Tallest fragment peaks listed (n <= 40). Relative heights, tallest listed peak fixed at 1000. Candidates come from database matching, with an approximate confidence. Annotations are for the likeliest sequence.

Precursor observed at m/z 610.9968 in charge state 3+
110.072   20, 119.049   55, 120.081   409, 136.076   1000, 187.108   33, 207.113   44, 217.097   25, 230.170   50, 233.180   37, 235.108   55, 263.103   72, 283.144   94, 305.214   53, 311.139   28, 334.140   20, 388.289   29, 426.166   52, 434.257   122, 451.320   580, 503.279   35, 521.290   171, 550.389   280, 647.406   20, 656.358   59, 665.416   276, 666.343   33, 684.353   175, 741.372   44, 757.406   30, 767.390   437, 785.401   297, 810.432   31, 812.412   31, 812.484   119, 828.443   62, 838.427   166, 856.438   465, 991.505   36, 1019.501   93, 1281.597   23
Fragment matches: imm. F (120.081), imm. Y (136.076), int AY-CO (207.113), int AY (235.108), int FD (263.103), int YF-CO (283.144), tag ion (305.214), int YF (311.139), int YFD (426.166), b1 (434.257), y1 (451.320), b2-H2O (503.279), b2 (521.290), y2 (550.389), y3-H2O (647.406), a3 (656.358), y3 (665.416), b3-H2O (666.343), b3 (684.353), a4 (757.406), b4-H2O (767.390), b4 (785.401), y4 (812.484), a5 (828.443), b5-H2O (838.427), b5 (856.438), a6 (991.505), b6 (1019.501), b8 (1281.597)
First choice: (+304.21)-ESYTAYFDVK(+304.21)
Reliability: 99%
Chemical formula: C73[13C]14H129N13[15N]4O25; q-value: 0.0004; Taxon: Python bivittatus; Precursor neutral mass: 1829.969 Da

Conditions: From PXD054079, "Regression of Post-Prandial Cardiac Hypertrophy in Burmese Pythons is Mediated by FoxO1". The sample derives from Python bivittatus. Experimental condition: material: heart ventricle tissue; mixed: pooled feeding timepoints (TMT multiplex). Digestion protease: trypsin. For these measurements the instrument was Q Exactive HF-X. Where isotope peaks gave a fragment's charge, it was converted to its singly charged m/z.